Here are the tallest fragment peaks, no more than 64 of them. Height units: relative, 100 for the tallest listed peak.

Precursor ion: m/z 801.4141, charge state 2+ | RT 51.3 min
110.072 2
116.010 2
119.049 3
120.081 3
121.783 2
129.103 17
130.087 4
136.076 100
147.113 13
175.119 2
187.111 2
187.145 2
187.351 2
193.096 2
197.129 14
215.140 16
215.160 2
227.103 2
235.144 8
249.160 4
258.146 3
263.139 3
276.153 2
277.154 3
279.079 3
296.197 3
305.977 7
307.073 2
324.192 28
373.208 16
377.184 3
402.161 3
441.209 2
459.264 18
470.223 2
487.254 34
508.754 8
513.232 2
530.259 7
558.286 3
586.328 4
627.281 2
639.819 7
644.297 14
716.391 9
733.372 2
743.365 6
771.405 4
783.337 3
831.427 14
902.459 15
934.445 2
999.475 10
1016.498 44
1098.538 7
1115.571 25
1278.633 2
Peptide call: [Gln->pyro-Glu]-QVLYVNADTKNPEK
Estimated confidence: 99%
Mods: cyclisation to pyroglutamate on the N-terminus
Elemental formula: C71H112N18O24
Monoisotopic mass: 1600.8097 Da
Precursor error: +2.5 ppm
Bond coverage: 10 of 13
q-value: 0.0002
Species: Clostridioides difficile
Observed mass: 1600.814 Da
Order not shown by the fragments: Q1-L3, T9-K10
Annotated peaks: 129.10 (y1-18), 130.09 (y1-17), 136.08 (imm(Y)), 147.11 (y1), 193.10 (b2-18), 227.10 (internal PE), 235.14 (internal YV-28), 249.16 (internal LY-28), 258.15 (y2-18), 263.14 (internal YV), 276.15 (y2), 277.15 (internal LY), 296.20 (a3), 324.19 (b3), 373.21 (y3), 377.18 (internal YVN), 402.16 (internal NADT), 470.22 (b4-17), 487.25 (b4), 508.75 (y9^2+), 558.29 (b10^2+), 586.33 (b5), 639.82 (y11^2+), 716.39 (y6), 771.41 (b7), 831.43 (y7), 902.46 (y8), 999.48 (y9-17), 1016.50 (y9), 1098.54 (b10-17), 1115.57 (b10), 1278.63 (y11)

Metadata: The sample was prepared from Clostridioides difficile 630. Sample conditions: strain: 630; material: spores; extract: total spore proteins, urea 8 M. The proteins were cleaved with trypsin. The peptide ions were fragmented by HCD; the mass spectrometer was Q Exactive HF.